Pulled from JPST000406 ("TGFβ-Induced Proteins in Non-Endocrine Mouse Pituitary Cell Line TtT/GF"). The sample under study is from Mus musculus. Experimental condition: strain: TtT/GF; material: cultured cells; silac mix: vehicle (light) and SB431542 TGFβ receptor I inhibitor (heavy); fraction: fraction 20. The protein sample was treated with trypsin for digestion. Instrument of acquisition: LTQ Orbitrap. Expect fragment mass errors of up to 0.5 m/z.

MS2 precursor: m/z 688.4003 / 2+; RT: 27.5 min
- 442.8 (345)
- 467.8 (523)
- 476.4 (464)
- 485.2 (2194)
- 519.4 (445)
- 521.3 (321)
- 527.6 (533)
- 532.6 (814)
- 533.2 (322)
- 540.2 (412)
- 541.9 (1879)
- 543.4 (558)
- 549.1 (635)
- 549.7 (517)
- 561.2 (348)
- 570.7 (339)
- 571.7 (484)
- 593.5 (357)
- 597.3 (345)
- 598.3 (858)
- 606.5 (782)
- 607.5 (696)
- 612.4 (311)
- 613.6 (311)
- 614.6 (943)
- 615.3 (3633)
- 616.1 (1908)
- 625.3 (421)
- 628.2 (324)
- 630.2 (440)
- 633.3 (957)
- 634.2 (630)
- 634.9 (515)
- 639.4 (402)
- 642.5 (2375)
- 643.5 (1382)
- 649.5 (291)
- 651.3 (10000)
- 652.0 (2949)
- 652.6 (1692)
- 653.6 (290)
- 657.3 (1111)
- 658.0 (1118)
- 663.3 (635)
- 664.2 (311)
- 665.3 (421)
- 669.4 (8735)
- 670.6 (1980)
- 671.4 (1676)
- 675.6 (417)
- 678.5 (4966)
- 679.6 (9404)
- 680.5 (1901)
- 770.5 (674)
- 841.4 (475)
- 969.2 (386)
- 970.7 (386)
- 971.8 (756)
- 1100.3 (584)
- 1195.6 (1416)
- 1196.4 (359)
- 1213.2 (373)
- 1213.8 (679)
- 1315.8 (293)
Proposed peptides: {"R[Label:13C(6)]LENNHAQLLR[Label:13C(6)]": 0.99}
Molecular formula: C45[13C]12H98N22O17; Calculated mass: 1374.7883 Da; Error: -1.6 ppm; Backbone bonds with an ion: 7 of 10; Protein: Caveolae-associated protein 2 (Cavin2, Q63918); Species: Mus musculus; Neutral mass: 1374.786 Da; Stretches of unproven order: L2-N4
Peaks accounted for: {"485.2": "b(8)^2", "519.4": "b(4)", "541.9": "b(9)^2 or y(9)-18^2", "598.3": "b(10)^2 or y(10)-18^2", "606.5": "y(5)", "615.3": "b(5)-18", "616.1": "b(5)-18 13C", "633.3": "b(5)", "679.6": "precursor-18^2", "770.5": "b(6)", "841.4": "b(7)", "1195.6": "b(10)", "1213.8": "y(10)"}